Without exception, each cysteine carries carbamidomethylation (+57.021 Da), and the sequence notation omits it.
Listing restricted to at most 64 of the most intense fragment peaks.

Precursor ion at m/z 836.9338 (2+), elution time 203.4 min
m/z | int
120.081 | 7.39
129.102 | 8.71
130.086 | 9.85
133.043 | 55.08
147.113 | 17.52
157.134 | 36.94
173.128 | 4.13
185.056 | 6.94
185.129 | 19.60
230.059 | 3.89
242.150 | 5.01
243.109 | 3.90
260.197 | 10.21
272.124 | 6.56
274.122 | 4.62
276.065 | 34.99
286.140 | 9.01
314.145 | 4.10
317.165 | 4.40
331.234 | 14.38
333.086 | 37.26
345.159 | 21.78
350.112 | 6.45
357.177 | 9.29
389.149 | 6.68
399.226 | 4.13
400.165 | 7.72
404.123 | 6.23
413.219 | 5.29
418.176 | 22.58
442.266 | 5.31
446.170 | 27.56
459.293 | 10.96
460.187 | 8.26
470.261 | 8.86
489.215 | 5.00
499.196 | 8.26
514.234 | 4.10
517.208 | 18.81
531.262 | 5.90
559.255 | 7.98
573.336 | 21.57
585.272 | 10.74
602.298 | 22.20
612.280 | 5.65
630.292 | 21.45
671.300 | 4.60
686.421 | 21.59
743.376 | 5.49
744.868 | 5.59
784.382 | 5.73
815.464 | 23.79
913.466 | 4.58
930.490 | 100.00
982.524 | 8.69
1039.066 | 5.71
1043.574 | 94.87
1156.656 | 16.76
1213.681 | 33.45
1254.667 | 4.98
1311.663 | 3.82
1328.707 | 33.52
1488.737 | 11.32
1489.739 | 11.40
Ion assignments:
ion	m/z
y1	147.113
y2	260.197
y3	331.234
y4	459.293
y5	573.336
y6	686.421
y7	815.464
y8	930.490
y9	1043.574
y10	1156.656
y11	1213.681
y12	1328.707
y13	1488.737
y13^2+	744.868
b2	185.129
b3	345.159
b4	460.187
b5	517.208
b6	630.292
b7	743.376
y1-H2O	129.102
y1-NH3	130.086
y4-NH3	442.266
y7-H2O^2+	399.226
y8-NH3	913.466
b5-H2O	499.196
b6-H2O	612.280
a2	157.134
a3	317.165
a5	489.215
a6	602.298
internal NQ	243.109
internal LC	274.122
internal CD	276.065
internal DGL	286.140
internal NQA	314.145
internal CDG	333.086
internal ELN	357.177
internal LCD	389.149
internal LCDG	446.170
immonium C(cam)	133.043
y13 M+1	1489.739
Ranked matches:
  ALCDGLIDELNQALK - 99%
Mods: only the fixed ones; Calculated mass: 1671.8502 Da; Precursor mass error: +1.7 ppm; Explained intensity: 84%; Protein: Enoyl-CoA hydratase, mitochondrial (ECHS1, P30084); Position in protein: 60-74; Order not fixed by the main ion series: A1-L2

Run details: Taxonomy: Homo sapiens. Sample details: method: Q Exactive, LC-MS/MS. Tandem mass spectra were obtained by HCD.